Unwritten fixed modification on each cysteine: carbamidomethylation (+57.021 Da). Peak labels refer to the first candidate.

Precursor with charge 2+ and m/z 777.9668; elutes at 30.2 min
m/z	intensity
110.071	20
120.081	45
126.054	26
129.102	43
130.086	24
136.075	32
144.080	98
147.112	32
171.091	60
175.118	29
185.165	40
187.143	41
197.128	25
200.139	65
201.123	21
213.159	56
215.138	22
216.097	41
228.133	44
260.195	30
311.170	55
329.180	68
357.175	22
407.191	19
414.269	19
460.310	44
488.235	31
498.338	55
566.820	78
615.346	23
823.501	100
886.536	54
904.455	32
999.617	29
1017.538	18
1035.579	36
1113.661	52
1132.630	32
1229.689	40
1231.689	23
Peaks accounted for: [(129.102, "y1-H2O+"), (130.086, "y1-NH3+"), (147.112, "y1+"), (187.143, "a2+"), (197.128, "b2-H2O+"), (215.138, "b2+"), (260.195, "y2+"), (311.170, "b3-H2O+"), (329.180, "b3+"), (460.310, "y4+"), (886.536, "y8+"), (999.617, "y9+"), (1113.661, "y10+")]
Peptide call: ITNININQALSILK
How sure: very strong, 99%
Intensity explained: 32% | Bond coverage: 8 of 13 | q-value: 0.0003

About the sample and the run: The sample originates from Homo sapiens. Recorded for this sample: run type: fraction series; strain: 143B osteosarcoma-derived cybrid; genotype: lacking mitochondrial MT-CO2 (Cox2); extract: blue-native gel slice, in-gel tryptic digest; fraction: 31. Proteins were digested with trypsin. Note that the data were acquired on Q Exactive with HCD fragmentation.